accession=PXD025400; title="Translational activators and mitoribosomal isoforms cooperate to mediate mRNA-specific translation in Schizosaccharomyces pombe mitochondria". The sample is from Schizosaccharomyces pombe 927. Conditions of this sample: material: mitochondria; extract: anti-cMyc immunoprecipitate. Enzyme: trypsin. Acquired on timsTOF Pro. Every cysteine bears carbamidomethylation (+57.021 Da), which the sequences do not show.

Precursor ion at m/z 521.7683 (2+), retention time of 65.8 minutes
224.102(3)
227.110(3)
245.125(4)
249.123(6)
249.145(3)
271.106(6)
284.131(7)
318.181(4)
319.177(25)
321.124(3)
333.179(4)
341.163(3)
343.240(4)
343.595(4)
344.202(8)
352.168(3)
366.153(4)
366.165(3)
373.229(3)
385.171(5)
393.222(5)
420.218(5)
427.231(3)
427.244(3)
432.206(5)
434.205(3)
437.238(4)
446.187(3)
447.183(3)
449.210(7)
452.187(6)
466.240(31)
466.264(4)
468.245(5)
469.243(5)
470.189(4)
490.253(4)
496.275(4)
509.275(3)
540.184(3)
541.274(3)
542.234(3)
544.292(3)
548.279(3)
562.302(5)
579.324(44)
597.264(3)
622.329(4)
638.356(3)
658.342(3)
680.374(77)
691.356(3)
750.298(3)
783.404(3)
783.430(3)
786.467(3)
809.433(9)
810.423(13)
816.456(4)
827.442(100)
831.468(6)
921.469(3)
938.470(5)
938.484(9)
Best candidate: SQFTLFGSR
Confidence: 0.99
Calculated monoisotopic mass: 1041.5243 Da; Share of listed intensity explained: 65%; Bond coverage: 5 of 8; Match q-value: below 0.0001; Protein match: Phosphatidylserine decarboxylase proenzyme 1, mitochondrial (psd1, O14333); Residues: 258-266; Protein's organism: Schizosaccharomyces pombe; Order taken from the database: S1-Q2, G7-R9
Annotation: 245.125 y2-NH3, 249.123 int FT, 318.181 int LFG, 319.177 y3, 447.183 b4-NH3, 449.210 y4-NH3, 466.240 y4, 469.243 y8-H2O++, 509.275 int FTLF, 562.302 y5-NH3, 579.324 y5, 680.374 y6, 809.433 y7-H2O, 810.423 y7-NH3, 827.442 y7, 938.470 y8-NH3